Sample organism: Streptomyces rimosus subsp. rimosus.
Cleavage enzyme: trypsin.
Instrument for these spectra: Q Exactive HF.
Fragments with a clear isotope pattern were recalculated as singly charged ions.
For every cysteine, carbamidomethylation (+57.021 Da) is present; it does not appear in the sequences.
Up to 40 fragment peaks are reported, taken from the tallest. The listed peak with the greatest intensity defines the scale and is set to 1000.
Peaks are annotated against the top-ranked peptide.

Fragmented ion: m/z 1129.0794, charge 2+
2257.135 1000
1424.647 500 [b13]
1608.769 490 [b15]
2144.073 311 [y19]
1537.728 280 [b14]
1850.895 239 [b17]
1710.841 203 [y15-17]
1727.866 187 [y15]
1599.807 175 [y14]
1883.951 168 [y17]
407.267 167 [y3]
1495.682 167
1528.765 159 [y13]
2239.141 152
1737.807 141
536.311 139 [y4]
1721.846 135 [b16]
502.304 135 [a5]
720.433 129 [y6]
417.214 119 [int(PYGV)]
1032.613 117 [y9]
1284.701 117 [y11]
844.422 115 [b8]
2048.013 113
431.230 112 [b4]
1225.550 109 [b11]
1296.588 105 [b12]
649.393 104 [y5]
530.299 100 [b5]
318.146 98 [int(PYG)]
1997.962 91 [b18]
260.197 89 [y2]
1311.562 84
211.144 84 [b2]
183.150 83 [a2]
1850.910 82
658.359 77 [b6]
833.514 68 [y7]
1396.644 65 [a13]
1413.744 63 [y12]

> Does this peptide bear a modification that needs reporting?
None.

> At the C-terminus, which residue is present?
Lysine, K.

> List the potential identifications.
LPYGVQADEHDAQLALEFIK
Estimated confidence: near certain, 99%
Lower-ranked matches: none close

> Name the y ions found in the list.
y2, y3, y4, y5, y6, y7, y9, y11, y12, y13, y14, y15, y17 and y19.

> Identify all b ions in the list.
b2, b4, b5, b6, b8, b11, b12, b13, b14, b15, b16, b17 and b18.

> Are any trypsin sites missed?
Missed sites: 0.